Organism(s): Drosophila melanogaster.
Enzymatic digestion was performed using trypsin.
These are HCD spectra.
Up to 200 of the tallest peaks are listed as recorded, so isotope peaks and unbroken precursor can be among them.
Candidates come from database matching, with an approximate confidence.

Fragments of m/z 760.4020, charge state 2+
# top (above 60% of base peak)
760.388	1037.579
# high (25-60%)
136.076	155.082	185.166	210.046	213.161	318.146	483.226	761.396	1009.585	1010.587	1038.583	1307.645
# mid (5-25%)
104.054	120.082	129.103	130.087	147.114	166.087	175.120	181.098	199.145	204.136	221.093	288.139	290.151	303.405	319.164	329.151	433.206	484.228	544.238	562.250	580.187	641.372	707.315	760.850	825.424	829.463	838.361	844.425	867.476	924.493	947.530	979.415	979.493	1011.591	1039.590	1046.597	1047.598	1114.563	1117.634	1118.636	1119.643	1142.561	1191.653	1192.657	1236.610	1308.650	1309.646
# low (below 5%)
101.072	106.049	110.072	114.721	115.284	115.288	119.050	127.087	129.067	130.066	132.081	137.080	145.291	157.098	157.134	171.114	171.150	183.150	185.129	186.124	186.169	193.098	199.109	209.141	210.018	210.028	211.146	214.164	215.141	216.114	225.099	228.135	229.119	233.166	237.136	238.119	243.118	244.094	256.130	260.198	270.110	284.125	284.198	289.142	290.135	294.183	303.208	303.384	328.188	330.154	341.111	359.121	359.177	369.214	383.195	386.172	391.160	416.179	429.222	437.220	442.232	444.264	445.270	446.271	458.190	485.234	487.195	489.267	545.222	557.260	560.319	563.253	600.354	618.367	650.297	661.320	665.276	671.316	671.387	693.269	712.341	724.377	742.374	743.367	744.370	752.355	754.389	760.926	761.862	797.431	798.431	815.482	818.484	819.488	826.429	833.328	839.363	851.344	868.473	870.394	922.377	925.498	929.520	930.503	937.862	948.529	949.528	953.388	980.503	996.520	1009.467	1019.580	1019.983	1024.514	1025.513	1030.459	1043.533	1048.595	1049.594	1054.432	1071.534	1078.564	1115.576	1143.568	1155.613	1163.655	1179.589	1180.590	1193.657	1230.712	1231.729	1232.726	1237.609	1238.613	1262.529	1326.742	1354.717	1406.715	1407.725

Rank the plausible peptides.
LVAGGSRPEGLPGYF
Estimated probability: 0.99

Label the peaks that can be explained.
y1 (166.09); y2 (329.15); y3 (386.17); y4 (483.23); y11 (1179.59); y12 (1236.61); y13 (1307.65); y14 (1406.72); b2 (213.16); b3 (284.20); b7 (641.37); b9 (867.48); b10 (924.49); b11 (1037.58); b13 (1191.65); b14 (1354.72); a2 (185.17); a11 (1009.59); a13 (1163.66); internal AG-28 (101.07); internal PG-28 (127.09); internal AG (129.07); internal PG (155.08); internal VA (171.11); internal LP-28 (183.15); internal GY-28 (193.10); internal LP (211.15); internal GY (221.09); internal VAG (228.14); internal PEG (284.13); internal PGY (318.15); Imm-F (120.08); Imm-Y (136.08); Imm-Y M+1 (137.08); a2 M+1 (186.17); b2 M+1 (214.16); y2 M+1 (330.15); y4 M+1 (484.23); y4 M+2 (485.23); b9 M+1 (868.47); b10 M+1 (925.50); a11 M+1 (1010.59); a11 M+2 (1011.59); b11 M+1 (1038.58); b11 M+2 (1039.59); y11 M+1 (1180.59); b13 M+1 (1192.66); b13 M+2 (1193.66); y12 M+1 (1237.61); y12 M+2 (1238.61); y13 M+1 (1308.65); y13 M+2 (1309.65); y14 M+1 (1407.73)

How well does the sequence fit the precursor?
Error in ppm: +4.2 (calculated m/z 760.3988).

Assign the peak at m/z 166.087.
m/z 166.087 is due to y1, that is, the last residue (F), charge 1+.